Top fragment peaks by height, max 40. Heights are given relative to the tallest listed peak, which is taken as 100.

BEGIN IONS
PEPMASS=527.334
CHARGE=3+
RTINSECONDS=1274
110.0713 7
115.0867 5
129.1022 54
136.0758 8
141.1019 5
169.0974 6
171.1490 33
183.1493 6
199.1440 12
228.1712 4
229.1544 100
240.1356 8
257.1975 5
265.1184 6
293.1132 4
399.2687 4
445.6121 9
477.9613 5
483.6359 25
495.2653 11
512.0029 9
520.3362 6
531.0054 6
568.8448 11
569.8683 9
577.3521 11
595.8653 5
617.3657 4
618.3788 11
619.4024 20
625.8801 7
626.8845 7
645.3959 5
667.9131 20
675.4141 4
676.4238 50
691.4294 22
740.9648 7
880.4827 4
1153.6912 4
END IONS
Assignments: y2+ = 229.1544; b12++ = 676.4238; a2+ = 171.1490; y12++ = 691.4294; b11++ = 619.4024; b12-NH3++ = 667.9131; b2+ = 199.1440; y11-H2O++ = 618.3788; b10++ = 569.8683; y13++ = 740.9648; b9++ = 520.3362; int KK = 257.1975; b4++ = 228.1712; y7++ = 399.2687
Top hit: VVKKQEAKKVVNPL [0.99]
Modifications: none | Monoisotopic mass: 1578.9821 Da | Share of listed intensity explained: 56% | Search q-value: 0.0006 | Species: Homo sapiens | Measured neutral mass: 1578.980 Da | Residues whose order the peaks leave open: Q5-A7, P13-L14

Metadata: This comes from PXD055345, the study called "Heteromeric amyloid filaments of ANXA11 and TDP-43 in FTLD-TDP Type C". The origin of the sample is Homo sapiens. The sample: material: prefrontal cortex, sarkosyl-insoluble filament extract; clinical group: FTLD-TDP type C; extract: sarkosyl-insoluble, chymotrypsin digest; fraction: 4. Protease: chymotrypsin. Peptides were fragmented with HCD and the spectra were recorded on Q Exactive Plus.